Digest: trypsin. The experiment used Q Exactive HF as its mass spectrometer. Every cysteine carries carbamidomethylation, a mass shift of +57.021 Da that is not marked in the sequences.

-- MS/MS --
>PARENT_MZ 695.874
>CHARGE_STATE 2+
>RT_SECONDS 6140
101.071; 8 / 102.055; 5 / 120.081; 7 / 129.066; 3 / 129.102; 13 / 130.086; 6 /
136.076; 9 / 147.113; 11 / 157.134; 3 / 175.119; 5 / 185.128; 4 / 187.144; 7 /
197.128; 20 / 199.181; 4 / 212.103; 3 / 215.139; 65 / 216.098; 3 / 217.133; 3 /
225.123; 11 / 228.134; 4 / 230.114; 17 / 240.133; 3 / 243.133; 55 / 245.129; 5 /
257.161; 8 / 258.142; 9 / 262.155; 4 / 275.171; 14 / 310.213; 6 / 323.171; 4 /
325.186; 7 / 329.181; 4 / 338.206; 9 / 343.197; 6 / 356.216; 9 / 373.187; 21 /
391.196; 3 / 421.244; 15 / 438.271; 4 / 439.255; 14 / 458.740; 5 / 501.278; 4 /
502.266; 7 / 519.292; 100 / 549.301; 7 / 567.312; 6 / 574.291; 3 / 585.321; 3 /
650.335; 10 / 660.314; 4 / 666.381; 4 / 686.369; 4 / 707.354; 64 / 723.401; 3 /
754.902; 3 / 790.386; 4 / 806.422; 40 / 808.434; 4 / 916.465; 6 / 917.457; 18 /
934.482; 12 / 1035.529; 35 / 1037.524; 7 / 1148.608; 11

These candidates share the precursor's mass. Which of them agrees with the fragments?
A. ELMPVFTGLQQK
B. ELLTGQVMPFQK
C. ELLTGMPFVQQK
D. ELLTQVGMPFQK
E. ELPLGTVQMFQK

ELLTQVGMPFQK, labeled D.

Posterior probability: 99%
Interpreted peaks: 101.07 [Imm-Q] | 102.06 [a1] | 120.08 [Imm-F] | 129.10 [y1-H2O] | 130.09 [y1-NH3] | 147.11 [y1] | 212.10 [int(TQ-H2O)] | 215.14 [a2] | 217.13 [int(PF-CO)] | 225.12 [b2-H2O] | 228.13 [int(QV)] | 230.11 [int(TQ)] | 243.13 [b2] | 245.13 [int(PF)] | 257.16 [y2-H2O] | 258.14 [y2-NH3] | 275.17 [y2] | 325.19 [int(LTQ-H2O)] | 329.18 [int(TQV)] | 338.21 [b3-H2O] | 343.20 [int(LTQ)] | 356.22 [b3] | 373.19 [int(PFQ)] | 439.26 [b4-H2O] | 501.28 [y4-H2O] | 502.27 [y4-NH3] | 519.29 [y4] | 567.31 [b5-H2O] | 585.32 [b5] | 650.34 [y5] | 666.38 [b6-H2O] | 707.35 [y6] | 723.40 [b7-H2O] | 806.42 [y7] | 917.46 [y8-NH3] | 934.48 [y8] | 1035.53 [y9] | 1148.61 [y10]